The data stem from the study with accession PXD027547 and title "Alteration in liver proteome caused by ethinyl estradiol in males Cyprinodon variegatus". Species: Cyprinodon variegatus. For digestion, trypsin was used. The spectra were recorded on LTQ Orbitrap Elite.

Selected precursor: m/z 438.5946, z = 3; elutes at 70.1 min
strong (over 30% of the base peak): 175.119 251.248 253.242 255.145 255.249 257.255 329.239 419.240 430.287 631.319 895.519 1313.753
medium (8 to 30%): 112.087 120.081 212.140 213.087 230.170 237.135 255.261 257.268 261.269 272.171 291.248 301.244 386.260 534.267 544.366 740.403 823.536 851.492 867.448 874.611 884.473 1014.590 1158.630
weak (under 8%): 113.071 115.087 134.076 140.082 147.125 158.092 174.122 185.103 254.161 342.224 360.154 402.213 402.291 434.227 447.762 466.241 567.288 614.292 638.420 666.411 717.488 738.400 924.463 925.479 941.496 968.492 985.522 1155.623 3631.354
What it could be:
- [TMT6plex]-VTPRPDFPR - good
PTMs: a TMT 6/10/11-plex tag on the N-terminus
Calculated monoisotopic mass: 1312.7455 Da
Error: +12.5 ppm
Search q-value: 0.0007
Observed mass: 1312.762 Da
Residues whose order the peaks leave open: P3-R4
Fragment assignments: y1 (175.119), y2 (272.171), y3 (419.240), y4 (534.267), y5 (631.319), y7 (884.473), y8 (985.522), b1 (329.239), b2 (430.287), b4²⁺ (342.224), b6 (895.519), y1-NH3 (158.092), y2-H2O (254.161), y2-NH3 (255.145), y3-NH3 (402.213), y5-NH3 (614.292), y7-NH3 (867.448), y7-NH3²⁺ (434.227), y8-NH3 (968.492), b4-NH3 (666.411), a1 (301.244), a2 (402.291), precursor (1313.753), internal PD (213.087), internal PDF (360.154), internal PRPD (466.241), imm(R-NH3) (112.087), imm(F) (120.081), tag ion (230.170)